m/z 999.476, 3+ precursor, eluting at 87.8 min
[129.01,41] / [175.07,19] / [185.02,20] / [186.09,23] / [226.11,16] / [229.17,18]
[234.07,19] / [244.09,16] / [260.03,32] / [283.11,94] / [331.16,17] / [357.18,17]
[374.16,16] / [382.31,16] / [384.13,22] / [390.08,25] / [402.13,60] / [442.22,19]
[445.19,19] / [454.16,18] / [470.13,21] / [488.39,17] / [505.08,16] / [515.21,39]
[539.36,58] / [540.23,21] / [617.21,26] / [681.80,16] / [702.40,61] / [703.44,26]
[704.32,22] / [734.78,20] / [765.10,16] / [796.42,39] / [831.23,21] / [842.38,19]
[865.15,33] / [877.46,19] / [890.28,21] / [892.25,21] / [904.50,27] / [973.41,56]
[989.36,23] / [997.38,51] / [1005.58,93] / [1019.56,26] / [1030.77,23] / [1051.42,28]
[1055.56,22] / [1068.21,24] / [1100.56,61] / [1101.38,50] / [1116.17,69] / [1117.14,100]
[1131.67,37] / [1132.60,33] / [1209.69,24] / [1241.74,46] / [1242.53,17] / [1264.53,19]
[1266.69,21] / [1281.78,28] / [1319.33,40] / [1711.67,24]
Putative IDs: {"SGDAAIVEM(ox)IPGKPMCVETFSDYPPLGR": "90%", "SGDAAIVEMIPGKPM(ox)CVETFSDYPPLGR": "5%"}
Same sequence; the site is what is uncertain.
Molecular formula: C131H206N32O42S3
Theoretical neutral mass: 2995.4130 Da
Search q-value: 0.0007
Neutral mass: 2995.406 Da
Identified fragments under the best match:
[129.01,41] ? / [175.07,19] y(1) / [185.02,20] ? / [186.09,23] ? / [226.11,16] ? / [229.17,18] ?
[234.07,19] ? / [244.09,16] ? / [260.03,32] b(3) / [283.11,94] ? / [331.16,17] b(4) / [357.18,17] ?
[374.16,16] a(5) / [382.31,16] ? / [384.13,22] b(5)-18 / [390.08,25] ? / [402.13,60] b(5) / [442.22,19] y(4)
[445.19,19] ? / [454.16,18] ? / [470.13,21] ? / [488.39,17] ? / [505.08,16] ? / [515.21,39] b(6)
[539.36,58] y(5) / [540.23,21] y(5) 13C / [617.21,26] ? / [681.80,16] ? / [702.40,61] y(6) / [703.44,26] y(6) 13C
[704.32,22] ? / [734.78,20] ? / [765.10,16] ? / [796.42,39] ? / [831.23,21] ? / [842.38,19] ?
[865.15,33] ? / [877.46,19] ? / [890.28,21] b(9) / [892.25,21] ? / [904.50,27] y(8) / [973.41,56] b(19)^2
[989.36,23] ? / [997.38,51] y(18)^2 / [1005.58,93] ? / [1019.56,26] ? / [1030.77,23] ? / [1051.42,28] y(9)
[1055.56,22] ? / [1068.21,24] ? / [1100.56,61] b(11) / [1101.38,50] b(11) 13C / [1116.17,69] ? / [1117.14,100] ?
[1131.67,37] ? / [1132.60,33] ? / [1209.69,24] ? / [1241.74,46] y(22)^2 / [1242.53,17] ? / [1264.53,19] y(11)-17
[1266.69,21] ? / [1281.78,28] ? / [1319.33,40] ? / [1711.67,24] y(15)

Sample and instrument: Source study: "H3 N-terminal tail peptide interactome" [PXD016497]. The sample derives from Xenopus laevis. Digestion was done with trypsin. Fragmentation by HCD; spectra measured on Orbitrap Fusion. Fragments were measured at unit resolution, so match them within 0.5 m/z.